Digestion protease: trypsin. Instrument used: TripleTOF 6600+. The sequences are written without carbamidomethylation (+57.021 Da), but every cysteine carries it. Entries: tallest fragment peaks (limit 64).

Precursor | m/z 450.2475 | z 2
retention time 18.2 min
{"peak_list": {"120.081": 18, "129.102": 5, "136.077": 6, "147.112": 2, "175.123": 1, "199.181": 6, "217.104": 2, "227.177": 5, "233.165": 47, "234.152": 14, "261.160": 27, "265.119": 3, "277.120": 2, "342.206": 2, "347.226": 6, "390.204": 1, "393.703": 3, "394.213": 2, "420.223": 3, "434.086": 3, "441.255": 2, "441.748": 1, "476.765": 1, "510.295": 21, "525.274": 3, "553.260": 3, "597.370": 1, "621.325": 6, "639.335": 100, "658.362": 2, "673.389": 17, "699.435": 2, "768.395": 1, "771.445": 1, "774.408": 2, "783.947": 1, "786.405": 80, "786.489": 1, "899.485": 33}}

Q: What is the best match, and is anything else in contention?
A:
1. LFEYISK, confident

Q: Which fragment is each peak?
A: y5 639.34 | y6 786.41 | a2 233.17 | precursor 899.49 | b2 261.16 | y4 510.30 | imm. F 120.08 | y5-H2O 621.33 | imm. Y 136.08 | y3 347.23 | y1-H2O 129.10 | b4 553.26 | y6++ 393.70 | a4 525.27 | y1 147.11 | int(FE) 277.12 | b3 390.20 | y6-H2O 768.40

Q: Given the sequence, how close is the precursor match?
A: With a calculated m/z of 450.2473, the error comes to +0.5 ppm.

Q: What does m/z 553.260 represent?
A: Ion: b4. m/z: 553.260. Corresponds to the first 4 residues (LFEY), charge 1+.

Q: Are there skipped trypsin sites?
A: None were missed.

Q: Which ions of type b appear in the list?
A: b2, b3 and b4.